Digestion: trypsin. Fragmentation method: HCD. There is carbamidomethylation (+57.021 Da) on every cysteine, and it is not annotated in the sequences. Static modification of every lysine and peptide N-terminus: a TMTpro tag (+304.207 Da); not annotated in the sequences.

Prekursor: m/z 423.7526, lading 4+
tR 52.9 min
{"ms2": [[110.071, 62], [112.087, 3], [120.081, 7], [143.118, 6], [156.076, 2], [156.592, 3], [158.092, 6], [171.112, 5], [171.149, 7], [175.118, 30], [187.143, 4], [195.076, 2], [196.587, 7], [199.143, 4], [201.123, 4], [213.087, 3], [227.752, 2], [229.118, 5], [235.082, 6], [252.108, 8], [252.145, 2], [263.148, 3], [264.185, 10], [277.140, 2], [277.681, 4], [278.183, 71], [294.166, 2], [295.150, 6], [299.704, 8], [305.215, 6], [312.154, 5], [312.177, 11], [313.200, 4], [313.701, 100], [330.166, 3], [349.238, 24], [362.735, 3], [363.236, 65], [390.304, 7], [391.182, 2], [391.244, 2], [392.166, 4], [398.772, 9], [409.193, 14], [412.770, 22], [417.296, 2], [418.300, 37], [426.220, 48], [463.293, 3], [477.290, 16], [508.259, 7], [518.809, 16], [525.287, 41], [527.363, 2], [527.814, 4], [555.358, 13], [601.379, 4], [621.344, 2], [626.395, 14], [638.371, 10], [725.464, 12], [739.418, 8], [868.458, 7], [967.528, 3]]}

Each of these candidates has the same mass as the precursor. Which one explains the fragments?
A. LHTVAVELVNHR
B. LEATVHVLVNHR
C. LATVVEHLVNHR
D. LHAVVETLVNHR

Option D. b and y ions that find a matching peak: 13 for A, 9 for B, 9 for C and 20 for D.

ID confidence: 0.99
Interpreted peaks: Imm-H = 110.071; Imm-R-NH3 = 112.087; AV-CO internal = 143.118; y2++ = 156.592; y1-NH3 = 158.092; AV internal = 171.112; VV-CO internal = 171.149; y1 = 175.118; VV internal = 199.143; VE-CO internal = 201.123; VE internal = 229.118; NH internal = 252.108; y4++ = 263.148; b2++ = 278.183; y2-H2O = 294.166; y2-NH3 = 295.150; cleaved tag = 305.215; VET-H2O internal = 312.154; y2 = 312.177; b3++ = 313.701; VET internal = 330.166; b4++ = 363.236; a1 = 390.304; y3-NH3 = 409.193; b5++ = 412.770; b1 = 418.300; y3 = 426.220; b6++ = 477.290; y4-NH3 = 508.259; b7-H2O++ = 518.809; y4 = 525.287; a2 = 527.363; b7++ = 527.814; b2 = 555.358; y5-NH3 = 621.344; b3 = 626.395; y5 = 638.371; b4 = 725.464; y6 = 739.418; y7 = 868.458; y8 = 967.528